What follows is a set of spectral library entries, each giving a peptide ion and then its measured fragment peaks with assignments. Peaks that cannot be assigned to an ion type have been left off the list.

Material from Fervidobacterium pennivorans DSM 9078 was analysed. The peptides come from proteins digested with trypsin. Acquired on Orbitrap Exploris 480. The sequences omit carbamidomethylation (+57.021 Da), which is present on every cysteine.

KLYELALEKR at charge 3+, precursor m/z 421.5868
m_z: 136.076 h: 1.00 ann: Y immonium
m_z: 175.119 h: 0.68 ann: y1
m_z: 225.160 h: 0.23 ann: b2-NH3
m_z: 242.186 h: 0.44 ann: b2
m_z: 273.174 h: 0.20 ann: y4^2+
m_z: 303.214 h: 0.63 ann: y2
m_z: 406.197 h: 0.22 ann: int(LYE)
m_z: 432.256 h: 0.62 ann: y3
m_z: 511.289 h: 0.24 ann: y8^2+
m_z: 517.267 h: 0.20 ann: b4-NH3
m_z: 534.291 h: 0.27 ann: b4
m_z: 545.341 h: 0.79 ann: y4
m_z: 616.378 h: 0.74 ann: y5
m_z: 647.376 h: 0.20 ann: b5
m_z: 858.503 h: 0.43 ann: y7
P(correct): 99%

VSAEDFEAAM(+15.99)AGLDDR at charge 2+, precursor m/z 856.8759
m_z: 120.080 h: 0.42 ann: F immonium
m_z: 159.076 h: 0.17 ann: int(SA)
m_z: 159.113 h: 0.26 ann: a2
m_z: 169.097 h: 0.37 ann: b2-H2O
m_z: 175.119 h: 0.51 ann: y1
m_z: 187.108 h: 0.30 ann: b2
m_z: 201.087 h: 0.27 ann: int(AE)
m_z: 240.134 h: 0.49 ann: b3-H2O
m_z: 277.117 h: 0.14 ann: int(FE)
m_z: 288.120 h: 0.16 ann: int(SAE)
m_z: 290.147 h: 0.66 ann: y2
m_z: 316.112 h: 0.32 ann: int(AED)
m_z: 403.145 h: 0.25 ann: int(SAED)
m_z: 405.170 h: 0.15 ann: y3
m_z: 502.218 h: 0.15 ann: b5
m_z: 575.279 h: 0.38 ann: y5
m_z: 646.317 h: 0.43 ann: y6
m_z: 793.354 h: 0.37 ann: y7
m_z: 800.391 h: 0.52 ann: y8-CH4SO
m_z: 864.387 h: 0.64 ann: y8
m_z: 871.424 h: 0.77 ann: y9-CH4SO
m_z: 935.423 h: 1.00 ann: y9
m_z: 1000.470 h: 0.53 ann: y10-CH4SO
m_z: 1064.468 h: 0.56 ann: y10
m_z: 1147.542 h: 0.39 ann: y11-CH4SO
m_z: 1211.539 h: 0.39 ann: y11
m_z: 1262.567 h: 0.35 ann: y12-CH4SO
m_z: 1326.566 h: 0.37 ann: y12
P(correct): 99%

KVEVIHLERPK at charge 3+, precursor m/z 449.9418
m_z: 129.102 h: 1.00 ann: y1-H2O
m_z: 390.230 h: 0.31 ann: y6^2+
m_z: 444.267 h: 0.21 ann: p-NH3^3+
m_z: 529.309 h: 0.23 ann: y4
m_z: 560.827 h: 0.16 ann: y9^2+
m_z: 610.362 h: 0.24 ann: y10^2+
m_z: 642.392 h: 0.42 ann: y5
m_z: 779.451 h: 0.37 ann: y6
P(correct): 99%

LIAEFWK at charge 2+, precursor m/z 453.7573
m_z: 120.081 h: 1.00 ann: F immonium
m_z: 129.102 h: 0.66 ann: y1-H2O
m_z: 130.086 h: 0.44 ann: y1-NH3
m_z: 147.113 h: 0.61 ann: y1
m_z: 159.091 h: 0.27 ann: W immonium
m_z: 199.180 h: 0.89 ann: a2
m_z: 201.087 h: 0.26 ann: int(AE)
m_z: 227.176 h: 0.12 ann: b2
m_z: 333.192 h: 0.35 ann: y2
m_z: 348.155 h: 0.24 ann: int(AEF)
m_z: 409.244 h: 0.09 ann: b4-H2O
m_z: 480.260 h: 0.19 ann: y3
m_z: 680.339 h: 0.64 ann: y5
m_z: 793.426 h: 0.14 ann: y6
P(correct): 99%